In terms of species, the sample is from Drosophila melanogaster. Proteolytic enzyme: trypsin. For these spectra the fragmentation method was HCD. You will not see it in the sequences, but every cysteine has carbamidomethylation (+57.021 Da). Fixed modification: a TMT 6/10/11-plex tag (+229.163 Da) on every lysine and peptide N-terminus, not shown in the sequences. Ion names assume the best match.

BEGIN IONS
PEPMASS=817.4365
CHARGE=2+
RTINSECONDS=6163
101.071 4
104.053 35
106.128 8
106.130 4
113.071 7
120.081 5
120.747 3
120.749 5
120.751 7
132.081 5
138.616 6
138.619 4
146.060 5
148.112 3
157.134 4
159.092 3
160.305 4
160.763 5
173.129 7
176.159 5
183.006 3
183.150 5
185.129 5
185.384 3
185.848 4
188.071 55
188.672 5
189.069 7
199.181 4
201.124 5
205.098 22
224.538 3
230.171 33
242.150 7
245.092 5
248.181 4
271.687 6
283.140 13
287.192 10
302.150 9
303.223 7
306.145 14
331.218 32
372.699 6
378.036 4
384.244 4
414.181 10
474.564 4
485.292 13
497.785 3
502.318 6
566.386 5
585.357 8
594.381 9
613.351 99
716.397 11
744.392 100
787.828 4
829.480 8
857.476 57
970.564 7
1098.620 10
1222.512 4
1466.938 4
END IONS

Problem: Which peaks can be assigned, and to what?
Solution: 205.10 = y1, 306.15 = y2, 331.22 = b1, 485.29 = b3, 613.35 = b4, 744.39 = b5, 857.48 = b6, 970.56 = b7, 1098.62 = b9, 303.22 = a1, 585.36 = a4, 716.40 = a5, 829.48 = a6, 157.13 = int IA-CO, 173.13 = int VT-CO, 185.13 = int IA, 189.07 = int GM, 201.12 = int VT, 242.15 = int IAG, 283.14 = int PGQ, 414.18 = int PGQM, 101.07 = Q immonium, 104.05 = M immonium, 159.09 = W immonium, 230.17 = intact tag

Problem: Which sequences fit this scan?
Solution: {"TPGQMLIAGMVTW": "99%"}

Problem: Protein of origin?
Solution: CG9135 protein (Dmel\CG9135, Q9VMI5), residues 75 to 87.

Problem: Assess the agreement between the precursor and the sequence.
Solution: Calc. m/z 817.4358, error +0.8 ppm.

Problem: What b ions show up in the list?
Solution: b1, b3, b4, b5, b6, b7 and b9.